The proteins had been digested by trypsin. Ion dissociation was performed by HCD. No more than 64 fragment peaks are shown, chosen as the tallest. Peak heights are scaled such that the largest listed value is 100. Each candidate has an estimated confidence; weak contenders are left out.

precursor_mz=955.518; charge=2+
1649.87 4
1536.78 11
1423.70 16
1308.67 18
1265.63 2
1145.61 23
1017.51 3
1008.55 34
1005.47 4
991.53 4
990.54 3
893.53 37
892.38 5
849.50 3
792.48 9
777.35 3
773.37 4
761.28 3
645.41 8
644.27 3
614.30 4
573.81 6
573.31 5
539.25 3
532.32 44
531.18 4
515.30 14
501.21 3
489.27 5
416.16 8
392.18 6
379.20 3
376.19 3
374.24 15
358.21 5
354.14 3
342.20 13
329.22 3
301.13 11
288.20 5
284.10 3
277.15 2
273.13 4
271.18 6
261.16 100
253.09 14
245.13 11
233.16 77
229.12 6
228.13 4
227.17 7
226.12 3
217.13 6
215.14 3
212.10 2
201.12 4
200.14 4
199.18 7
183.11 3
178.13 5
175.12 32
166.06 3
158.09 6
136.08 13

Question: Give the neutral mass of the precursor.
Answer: Mass (neutral) 1909.021 Da, computed as (m/z − 1.00728) × 2.

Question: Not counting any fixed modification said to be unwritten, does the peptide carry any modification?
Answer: No, none.

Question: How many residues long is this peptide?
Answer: The peptide has 15 residues.

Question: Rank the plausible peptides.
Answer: {"LFILDYHDTFIPFLR": "firm, 99%"}

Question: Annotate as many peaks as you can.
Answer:
| m/z | ion |
|---|---|
| 136.08 | imm Y |
| 158.09 | y1-NH3 |
| 175.12 | y1 |
| 199.18 | int(IL-CO) |
| 201.12 | int(LD-CO) |
| 217.13 | int(PF-CO) |
| 227.17 | int(IL) |
| 229.12 | int(LD) |
| 233.16 | a2 |
| 245.13 | int(PF) |
| 253.09 | int(HD) |
| 261.16 | b2 |
| 271.18 | y2-NH3 |
| 273.13 | int(YH-CO) |
| 288.20 | y2 |
| 301.13 | int(YH) |
| 342.20 | int(ILD) |
| 354.14 | int(HDT) |
| 358.21 | int(FIP) |
| 374.24 | b3 |
| 392.18 | int(LDY) |
| 416.16 | int(DYH) |
| 489.27 | int(FILD) |
| 501.21 | int(HDTF) |
| 515.30 | y4-NH3 |
| 531.18 | int(DYHD) |
| 532.32 | y4 |
| 573.31 | y9++ |
| 573.81 | y9++ M+1 |
| 645.41 | y5 |
| 792.48 | y6 |
| 893.53 | y7 |
| 990.54 | y8-H2O |
| 991.53 | y8-NH3 |
| 1008.55 | y8 |
| 1017.51 | b8 |
| 1145.61 | y9 |
| 1308.67 | y10 |
| 1423.70 | y11 |
| 1536.78 | y12 |
| 1649.87 | y13 |